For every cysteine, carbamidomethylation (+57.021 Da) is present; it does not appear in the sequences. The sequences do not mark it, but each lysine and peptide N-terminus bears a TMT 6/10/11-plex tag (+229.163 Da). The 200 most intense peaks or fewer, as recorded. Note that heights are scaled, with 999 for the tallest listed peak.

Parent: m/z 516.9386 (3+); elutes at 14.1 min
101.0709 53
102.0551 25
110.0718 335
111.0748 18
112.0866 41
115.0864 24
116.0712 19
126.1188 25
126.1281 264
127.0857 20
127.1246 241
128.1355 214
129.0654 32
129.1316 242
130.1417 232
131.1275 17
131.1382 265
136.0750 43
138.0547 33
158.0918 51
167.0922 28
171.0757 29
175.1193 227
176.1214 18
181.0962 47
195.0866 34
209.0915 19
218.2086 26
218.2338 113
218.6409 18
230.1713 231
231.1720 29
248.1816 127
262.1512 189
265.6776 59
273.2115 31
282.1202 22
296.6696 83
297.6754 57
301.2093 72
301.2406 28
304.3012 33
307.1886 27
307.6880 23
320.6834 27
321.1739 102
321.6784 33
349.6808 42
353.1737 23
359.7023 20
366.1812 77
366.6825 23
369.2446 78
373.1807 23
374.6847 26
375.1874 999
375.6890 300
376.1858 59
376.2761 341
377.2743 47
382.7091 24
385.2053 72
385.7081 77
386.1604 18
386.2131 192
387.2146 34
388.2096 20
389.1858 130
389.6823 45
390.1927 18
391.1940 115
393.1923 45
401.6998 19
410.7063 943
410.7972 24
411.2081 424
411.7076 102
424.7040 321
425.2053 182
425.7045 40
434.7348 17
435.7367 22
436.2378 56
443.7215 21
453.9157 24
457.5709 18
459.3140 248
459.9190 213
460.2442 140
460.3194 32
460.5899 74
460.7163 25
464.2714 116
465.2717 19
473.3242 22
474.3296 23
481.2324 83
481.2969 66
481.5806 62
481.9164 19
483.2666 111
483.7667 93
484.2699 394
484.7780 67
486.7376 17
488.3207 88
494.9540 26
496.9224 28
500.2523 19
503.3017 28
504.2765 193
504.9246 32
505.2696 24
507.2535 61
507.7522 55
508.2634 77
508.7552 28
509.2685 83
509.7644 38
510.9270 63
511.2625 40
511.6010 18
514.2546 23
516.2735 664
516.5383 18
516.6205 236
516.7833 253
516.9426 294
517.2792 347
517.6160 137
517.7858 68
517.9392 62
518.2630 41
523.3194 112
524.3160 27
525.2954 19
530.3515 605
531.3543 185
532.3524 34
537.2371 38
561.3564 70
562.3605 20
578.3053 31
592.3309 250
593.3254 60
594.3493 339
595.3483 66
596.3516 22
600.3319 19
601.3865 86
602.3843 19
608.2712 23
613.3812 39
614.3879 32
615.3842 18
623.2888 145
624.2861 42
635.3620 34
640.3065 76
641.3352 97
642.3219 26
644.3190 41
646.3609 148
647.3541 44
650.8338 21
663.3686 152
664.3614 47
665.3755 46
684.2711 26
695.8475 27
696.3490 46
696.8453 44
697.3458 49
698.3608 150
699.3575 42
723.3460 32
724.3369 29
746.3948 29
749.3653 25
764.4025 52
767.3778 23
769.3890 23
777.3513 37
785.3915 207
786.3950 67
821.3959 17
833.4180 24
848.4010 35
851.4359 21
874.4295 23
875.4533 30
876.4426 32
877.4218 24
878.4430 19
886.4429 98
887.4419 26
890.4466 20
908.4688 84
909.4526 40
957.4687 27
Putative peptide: AYQATSGHLESR (prob. 99%)
Mods: only the fixed ones
Formula: C63[13C]4H106N19[15N]O22
Calculated mass: 1547.7895 Da
Bond coverage: 11 of 11
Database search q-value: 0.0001
Species: Rattus norvegicus
Neutral mass: 1547.794 Da
Residues whose order the peaks leave open: none
Labelled peaks:
mz,ion
101.0709,Imm-Q
102.0551,Imm-E
110.0718,Imm-H
111.0748,Imm-H isotope
112.0866,Imm-R-NH3
126.1188,reporter
126.1281,reporter
127.1246,reporter
128.1355,reporter
129.1316,reporter
130.1417,reporter
131.1382,reporter
136.0750,Imm-Y
158.0918,y_1-NH3
175.1193,y_1
176.1214,y_1 isotope
230.1713,intact tag
231.1720,intact tag isotope
262.1512,y_2
273.2115,a_1
282.1202,internal SGH
301.2093,b_1
321.1739,y_5++
321.6784,y_5++ isotope
349.6808,y_6++
373.1807,y_3-H2O
391.1940,y_3
393.1923,y_7++
443.7215,y_8++
464.2714,b_2
465.2717,b_2 isotope
504.2765,y_4
510.9270,precursor-H2O+++
511.2625,precursor-H2O+++ isotope
511.6010,precursor-H2O+++ 2nd isotope
514.2546,b_8-H2O++
592.3309,b_3
641.3352,y_5
644.3190,b_10++
663.3686,b_4
698.3608,y_6
699.3575,y_6 isotope
746.3948,b_5-H2O
764.4025,b_5
767.3778,y_7-H2O
785.3915,y_7
786.3950,y_7 isotope
851.4359,b_6
886.4429,y_8
887.4419,y_8 isotope
890.4466,b_7-H2O
908.4688,b_7
957.4687,y_9

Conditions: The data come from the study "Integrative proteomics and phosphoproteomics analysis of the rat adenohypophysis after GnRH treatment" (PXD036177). The material is from Rattus norvegicus. Sample details: material: adenohypophysis; multiplexed conditions: negative control and GnRH (gonadorelin) treated. Digestion enzyme: trypsin. Acquisition details: instrument Q Exactive HF, fragmentation HCD.